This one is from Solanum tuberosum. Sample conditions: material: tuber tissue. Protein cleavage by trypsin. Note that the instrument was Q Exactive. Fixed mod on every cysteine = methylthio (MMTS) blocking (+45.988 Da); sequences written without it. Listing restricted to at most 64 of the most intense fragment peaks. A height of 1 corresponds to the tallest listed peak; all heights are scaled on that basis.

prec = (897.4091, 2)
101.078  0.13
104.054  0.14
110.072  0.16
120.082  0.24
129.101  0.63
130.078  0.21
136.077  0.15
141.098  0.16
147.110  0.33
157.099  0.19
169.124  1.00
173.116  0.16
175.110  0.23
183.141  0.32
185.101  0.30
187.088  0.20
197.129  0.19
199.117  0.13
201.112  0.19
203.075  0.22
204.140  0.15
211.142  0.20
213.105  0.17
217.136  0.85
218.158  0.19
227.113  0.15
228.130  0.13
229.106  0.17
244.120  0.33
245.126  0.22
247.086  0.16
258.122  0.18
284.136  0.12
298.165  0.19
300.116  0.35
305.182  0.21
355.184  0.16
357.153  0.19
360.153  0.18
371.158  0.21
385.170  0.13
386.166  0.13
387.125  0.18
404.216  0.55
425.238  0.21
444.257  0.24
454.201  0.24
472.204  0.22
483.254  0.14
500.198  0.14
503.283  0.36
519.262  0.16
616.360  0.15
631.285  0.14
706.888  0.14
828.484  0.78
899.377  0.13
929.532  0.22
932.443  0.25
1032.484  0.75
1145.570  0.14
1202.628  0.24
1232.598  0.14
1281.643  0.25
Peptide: IMDSDSIGEDDIVGEAK
Chance of being right: 99%
Modified residues: none | Calculated monoisotopic mass: 1792.8037 Da | Mass error: -0.0 ppm | Matched intensity: 27% | Backbone bonds with an ion: 8 of 16 | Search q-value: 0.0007 | Precursor neutral mass: 1792.804 Da | Order not shown by the fragments: I1-D3, S4-D5, G8-D11, G14-A16
What each peak is: 217.136 (a_2); 1032.484 (y_10); 129.101 (y_1-H2O); 404.216 (y_4); 503.283 (y_5); 147.110 (y_1); 360.153 (b_3); 616.360 (y_6); 104.054 (Imm-M); 1145.570 (y_11); 1232.598 (y_12)